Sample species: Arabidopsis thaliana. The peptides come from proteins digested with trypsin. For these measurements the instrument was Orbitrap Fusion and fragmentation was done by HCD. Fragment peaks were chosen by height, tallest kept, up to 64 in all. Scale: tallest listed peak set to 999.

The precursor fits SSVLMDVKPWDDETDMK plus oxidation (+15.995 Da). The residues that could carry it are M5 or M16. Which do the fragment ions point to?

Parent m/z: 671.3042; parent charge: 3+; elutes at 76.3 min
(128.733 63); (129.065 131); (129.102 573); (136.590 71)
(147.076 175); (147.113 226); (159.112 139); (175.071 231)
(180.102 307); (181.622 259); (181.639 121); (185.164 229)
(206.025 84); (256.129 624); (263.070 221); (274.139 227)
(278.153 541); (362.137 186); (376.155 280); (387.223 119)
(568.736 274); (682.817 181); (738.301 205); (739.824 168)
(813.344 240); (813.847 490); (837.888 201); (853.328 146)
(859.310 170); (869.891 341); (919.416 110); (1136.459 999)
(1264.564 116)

Agreement with y2 at 278.153, y9 2+ at 568.736 and y9 at 1136.459 is found for M5 but not for M16. The site of modification is M5; the peptide is SSVLM[Oxidation]DVKPWDDETDMK.

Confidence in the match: 0.99
Ion assignments: 129.102 y1-H2O; 147.076 a2; 147.113 y1; 175.071 b2; 256.129 b3-H2O; 263.070 int(M[Oxidation]D); 274.139 b3; 278.153 y2; 362.137 int(M[Oxidation]DV); 376.155 y3-NH3; 387.223 b4; 568.736 y9 2+; 738.301 y6; 739.824 y12 2+; 813.344 y13 2+; 837.888 y14-CH4SO 2+; 853.328 y7; 869.891 y14 2+; 919.416 y15 2+; 1136.459 y9; 1264.564 y10